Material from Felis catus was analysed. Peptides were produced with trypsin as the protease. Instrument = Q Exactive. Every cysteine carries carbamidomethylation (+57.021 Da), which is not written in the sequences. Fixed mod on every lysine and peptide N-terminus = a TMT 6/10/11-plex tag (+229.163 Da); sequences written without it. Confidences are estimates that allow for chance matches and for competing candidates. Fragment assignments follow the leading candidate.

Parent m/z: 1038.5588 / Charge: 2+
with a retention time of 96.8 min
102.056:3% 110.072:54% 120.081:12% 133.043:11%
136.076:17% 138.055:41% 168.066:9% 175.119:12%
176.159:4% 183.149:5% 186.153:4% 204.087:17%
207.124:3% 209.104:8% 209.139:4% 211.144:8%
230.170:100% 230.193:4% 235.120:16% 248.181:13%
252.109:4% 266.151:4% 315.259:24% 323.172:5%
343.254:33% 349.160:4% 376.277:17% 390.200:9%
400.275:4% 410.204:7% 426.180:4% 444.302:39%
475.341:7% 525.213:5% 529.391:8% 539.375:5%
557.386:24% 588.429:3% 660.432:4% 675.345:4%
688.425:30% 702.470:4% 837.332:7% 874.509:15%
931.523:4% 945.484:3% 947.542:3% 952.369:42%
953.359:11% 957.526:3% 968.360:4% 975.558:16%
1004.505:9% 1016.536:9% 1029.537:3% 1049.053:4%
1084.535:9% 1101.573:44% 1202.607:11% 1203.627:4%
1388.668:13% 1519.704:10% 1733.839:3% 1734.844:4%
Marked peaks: 136.08 [imm Y] | 175.12 [y1] | 230.17 [cleaved tag] | 315.26 [a1] | 323.17 [int PPQ] | 343.25 [b1] | 410.20 [int PPQS] | 444.30 [b2] | 529.39 [a3] | 539.38 [b3-H2O] | 557.39 [b3] | 660.43 [a4] | 675.35 [y6-NH3] | 688.43 [b4] | 874.51 [b5] | 957.53 [b6-H2O] | 975.56 [b6] | 1004.51 [y9] | 1029.54 [prec-H2O²⁺] | 1084.54 [y10-NH3] | 1101.57 [y10] | 1202.61 [y11] | 1733.84 [y15] | 1734.84 [y15 iso1]
Candidates, best first:
- ITIMWTPPQSPVTGYR, confident, 99%
Theoretical neutral mass: 2075.1077 Da
Error: -2.2 ppm
Matched intensity: 52%
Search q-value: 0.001
Observed mass: 2075.103 Da
Order not shown by the fragments: P8-Y15